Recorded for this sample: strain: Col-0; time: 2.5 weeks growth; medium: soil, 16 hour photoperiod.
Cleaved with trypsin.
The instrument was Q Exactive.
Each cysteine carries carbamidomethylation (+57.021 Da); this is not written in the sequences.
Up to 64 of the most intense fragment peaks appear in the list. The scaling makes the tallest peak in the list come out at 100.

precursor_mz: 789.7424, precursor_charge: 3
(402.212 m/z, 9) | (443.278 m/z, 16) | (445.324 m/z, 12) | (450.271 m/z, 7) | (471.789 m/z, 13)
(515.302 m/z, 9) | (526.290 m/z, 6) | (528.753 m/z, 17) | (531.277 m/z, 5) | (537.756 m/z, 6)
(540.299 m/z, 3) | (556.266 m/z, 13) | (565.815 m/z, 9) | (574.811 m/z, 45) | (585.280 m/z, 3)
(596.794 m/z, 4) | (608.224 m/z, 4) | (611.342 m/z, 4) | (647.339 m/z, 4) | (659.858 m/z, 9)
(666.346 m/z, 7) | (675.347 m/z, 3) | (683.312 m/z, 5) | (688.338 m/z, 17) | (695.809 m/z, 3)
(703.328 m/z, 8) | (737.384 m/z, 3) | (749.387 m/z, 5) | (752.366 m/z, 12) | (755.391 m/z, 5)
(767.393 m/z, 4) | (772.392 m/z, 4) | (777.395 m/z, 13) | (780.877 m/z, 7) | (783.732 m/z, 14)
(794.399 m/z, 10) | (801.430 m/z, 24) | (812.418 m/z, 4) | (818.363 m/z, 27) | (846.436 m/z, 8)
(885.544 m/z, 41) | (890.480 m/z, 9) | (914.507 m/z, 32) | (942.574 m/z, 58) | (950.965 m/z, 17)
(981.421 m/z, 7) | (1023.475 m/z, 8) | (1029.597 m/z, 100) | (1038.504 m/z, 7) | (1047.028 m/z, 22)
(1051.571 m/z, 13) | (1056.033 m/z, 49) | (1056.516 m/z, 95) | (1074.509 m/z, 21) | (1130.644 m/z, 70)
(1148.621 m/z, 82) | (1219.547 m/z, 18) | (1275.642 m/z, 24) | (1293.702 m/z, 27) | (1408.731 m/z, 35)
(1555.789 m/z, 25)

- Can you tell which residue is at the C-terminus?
  Lysine, written K.

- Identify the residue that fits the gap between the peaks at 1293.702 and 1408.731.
  They sit 115.029 apart, and that matches aspartate (D) (residue mass 115.027).

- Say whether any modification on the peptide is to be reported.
  None.

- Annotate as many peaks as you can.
    885.544 y8+
  443.278 y8++
  942.574 y9+
  471.789 y9++
  1029.597 y10+
  515.302 y10++
  1130.644 y11+
  565.815 y11++
  1293.702 y12+
  1408.731 y13+
  1555.789 y14+
  950.965 y17++
  1056.033 y19++
  812.418 b7+
  1074.509 b9+
  537.756 b9++
  1047.028 b19++
  450.271 b4-NH3+
  666.346 b6-NH3+
  794.399 b7-H2O+
  1056.516 b9-H2O+
  528.753 b9-H2O++
  1219.547 b10-H2O+
  1038.504 b19-NH3++
  783.732 prec-H2O+++
  556.266 int PISEE
  611.342 int PTIEVA
  703.328 int PISEEF

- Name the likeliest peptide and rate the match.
  QKPISEEFDYTSGPTIEVAKK - firm

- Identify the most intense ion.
  m/z 1029.597, ion y10+, the last 10 residues (SGPTIEVAKK), charge 1+.